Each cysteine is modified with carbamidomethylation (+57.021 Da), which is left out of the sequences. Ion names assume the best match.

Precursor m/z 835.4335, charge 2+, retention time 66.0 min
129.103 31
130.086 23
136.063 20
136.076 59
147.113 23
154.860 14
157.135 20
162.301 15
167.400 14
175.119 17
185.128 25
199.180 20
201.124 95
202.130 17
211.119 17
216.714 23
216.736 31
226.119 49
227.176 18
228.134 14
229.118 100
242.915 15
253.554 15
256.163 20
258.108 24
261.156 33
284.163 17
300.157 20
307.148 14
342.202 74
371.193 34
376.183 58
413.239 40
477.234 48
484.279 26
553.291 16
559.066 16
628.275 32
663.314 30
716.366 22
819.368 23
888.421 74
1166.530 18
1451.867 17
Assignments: 129.103 (y1-H2O+), 130.086 (y1-NH3+), 147.113 (y1+), 157.135 (int. IA-CO), 185.128 (int. IA), 199.180 (int. LI-CO), 201.124 (a2+), 226.119 (int. PQ), 227.176 (int. LI), 228.134 (int. LN), 229.118 (b2+), 256.163 (int. IAA), 261.156 (y3+), 342.202 (b3+), 376.183 (y4+), 413.239 (b4+), 477.234 (y5+), 484.279 (b5+), 628.275 (int. PQWTN(+0.98)), 663.314 (y6+), 888.421 (y8+)
Sequences that fit:
1. DLIAALNAPQWTN(+0.98)GGK 99%
Mods: deamidation on N13; Formula: C74H116N20O24; Precursor error: +3.2 ppm; Protein's organism: Planoprotostelium fungivorum; Order not fixed by the main ion series: D1-L2, L6-A8, P9-Q10

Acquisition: Proteins were proteolysed with trypsin. The instrument in this experiment was Q Exactive HF.